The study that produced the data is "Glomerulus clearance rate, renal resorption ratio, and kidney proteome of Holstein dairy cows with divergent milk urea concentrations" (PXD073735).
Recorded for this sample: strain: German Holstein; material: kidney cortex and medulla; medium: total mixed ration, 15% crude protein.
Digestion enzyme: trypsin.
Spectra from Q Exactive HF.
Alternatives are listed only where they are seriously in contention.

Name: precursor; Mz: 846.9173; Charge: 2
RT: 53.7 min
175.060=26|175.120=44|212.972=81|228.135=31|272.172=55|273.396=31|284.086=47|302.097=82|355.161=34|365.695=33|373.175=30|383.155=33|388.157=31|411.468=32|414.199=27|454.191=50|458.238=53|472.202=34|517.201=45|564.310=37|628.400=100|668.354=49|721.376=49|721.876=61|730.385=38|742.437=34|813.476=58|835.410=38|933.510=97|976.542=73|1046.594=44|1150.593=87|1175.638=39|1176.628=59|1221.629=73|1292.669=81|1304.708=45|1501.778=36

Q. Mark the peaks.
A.
628.40,y6
742.44,y7
813.48,y8
976.54,y9
1150.59,y10
1221.63,y11
1292.67,y12
302.10,b3
472.20,b5
284.09,b3-H2O
383.16,b4-H2O
454.19,b5-H2O

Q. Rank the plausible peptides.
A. EGDVAAC(+71.04)YANPSLALK [confident]

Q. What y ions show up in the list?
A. y6, y7, y8, y9, y10, y11 and y12.

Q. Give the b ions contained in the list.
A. b3 and b5.

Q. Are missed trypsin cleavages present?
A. No, none.